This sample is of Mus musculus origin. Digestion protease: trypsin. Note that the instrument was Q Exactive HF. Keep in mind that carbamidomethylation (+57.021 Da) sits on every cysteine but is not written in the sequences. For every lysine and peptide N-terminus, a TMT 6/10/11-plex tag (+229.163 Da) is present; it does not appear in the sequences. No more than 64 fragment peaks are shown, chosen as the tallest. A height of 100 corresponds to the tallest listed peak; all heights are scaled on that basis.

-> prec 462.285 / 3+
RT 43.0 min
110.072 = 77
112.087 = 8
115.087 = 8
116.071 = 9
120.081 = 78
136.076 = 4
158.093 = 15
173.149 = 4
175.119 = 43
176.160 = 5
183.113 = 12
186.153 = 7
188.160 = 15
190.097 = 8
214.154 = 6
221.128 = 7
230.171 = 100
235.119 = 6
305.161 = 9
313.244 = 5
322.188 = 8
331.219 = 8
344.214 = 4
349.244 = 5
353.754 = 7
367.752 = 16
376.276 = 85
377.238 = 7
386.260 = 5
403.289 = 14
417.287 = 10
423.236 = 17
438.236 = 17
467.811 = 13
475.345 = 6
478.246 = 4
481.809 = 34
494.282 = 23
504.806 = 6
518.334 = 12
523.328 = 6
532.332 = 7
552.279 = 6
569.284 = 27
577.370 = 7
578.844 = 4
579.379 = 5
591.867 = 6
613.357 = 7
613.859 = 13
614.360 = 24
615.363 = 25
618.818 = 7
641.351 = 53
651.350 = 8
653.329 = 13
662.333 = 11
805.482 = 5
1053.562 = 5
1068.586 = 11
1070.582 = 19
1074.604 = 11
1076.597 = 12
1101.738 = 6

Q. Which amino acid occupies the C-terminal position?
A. R, that is, arginine.

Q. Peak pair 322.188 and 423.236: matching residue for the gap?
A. They sit 101.048 apart, and that matches threonine (T) (residue mass 101.048).

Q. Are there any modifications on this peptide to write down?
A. None.

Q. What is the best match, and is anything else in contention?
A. FKVETFR (prob. 0.99)

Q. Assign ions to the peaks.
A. 230.171 is cleaved tag, 120.081 is F immonium, 175.119 is y(1), 481.809 is b(4)++, 423.236 is y(3), 367.752 is b(2)++, 158.093 is y(1)-NH3, 417.287 is b(3)++, 305.161 is y(2)-NH3, 651.350 is y(5), 112.087 is R-NH3 immonium, 322.188 is y(2), 532.332 is b(5)++, 377.238 is b(1), 552.279 is y(4), 504.806 is y(6)++, 523.328 is b(5)-H2O++, 349.244 is a(1)